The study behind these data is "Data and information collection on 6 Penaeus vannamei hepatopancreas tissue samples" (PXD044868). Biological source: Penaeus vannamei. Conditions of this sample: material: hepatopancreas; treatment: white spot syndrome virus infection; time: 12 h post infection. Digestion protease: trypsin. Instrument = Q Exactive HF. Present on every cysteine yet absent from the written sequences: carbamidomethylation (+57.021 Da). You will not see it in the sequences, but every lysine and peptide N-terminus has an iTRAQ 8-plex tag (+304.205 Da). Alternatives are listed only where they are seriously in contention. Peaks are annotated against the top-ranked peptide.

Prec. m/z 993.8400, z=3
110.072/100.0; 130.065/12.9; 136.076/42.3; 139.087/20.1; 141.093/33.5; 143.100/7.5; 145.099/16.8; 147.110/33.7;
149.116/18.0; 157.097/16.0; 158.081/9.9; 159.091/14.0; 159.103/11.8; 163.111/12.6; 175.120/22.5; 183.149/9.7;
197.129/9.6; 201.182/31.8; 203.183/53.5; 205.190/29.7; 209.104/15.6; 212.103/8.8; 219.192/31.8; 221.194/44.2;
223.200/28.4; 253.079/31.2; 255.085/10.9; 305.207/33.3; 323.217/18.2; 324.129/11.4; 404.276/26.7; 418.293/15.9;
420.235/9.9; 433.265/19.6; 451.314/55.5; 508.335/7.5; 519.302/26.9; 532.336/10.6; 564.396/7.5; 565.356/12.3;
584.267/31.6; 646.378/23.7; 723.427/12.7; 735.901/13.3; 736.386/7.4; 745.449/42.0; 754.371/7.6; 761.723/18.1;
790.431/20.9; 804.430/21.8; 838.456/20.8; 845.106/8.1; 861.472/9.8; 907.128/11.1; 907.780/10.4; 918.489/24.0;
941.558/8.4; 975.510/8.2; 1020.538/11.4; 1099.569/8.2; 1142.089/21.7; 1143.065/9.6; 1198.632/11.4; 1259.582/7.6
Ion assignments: 584.267 is y5, 754.371 is y7, 1259.582 is y11, 404.276 is b1, 519.302 is b2, 735.901 is b7^2+, 804.430 is b8^2+, 918.489 is b10^2+, 1020.538 is b12^2+, 1142.089 is b14^2+, 1198.632 is b15^2+, 324.129 is int HAD, 838.456 is int KEEF, 110.072 is imm(H), 159.091 is imm(W)
Plausible peptides:
- VDKEEFNHLDFGWGIHADEL, 99%
Mods: only the fixed ones; Molecular formula: C122[13C]14H199N33[15N]2O40; Theoretical neutral mass: 2978.5024 Da; Mass error: -1.4 ppm; Intensity explained: 27%; Bonds covered: 10 of 19; Measured neutral mass: 2978.498 Da; Cleavage: one end was not made by the enzyme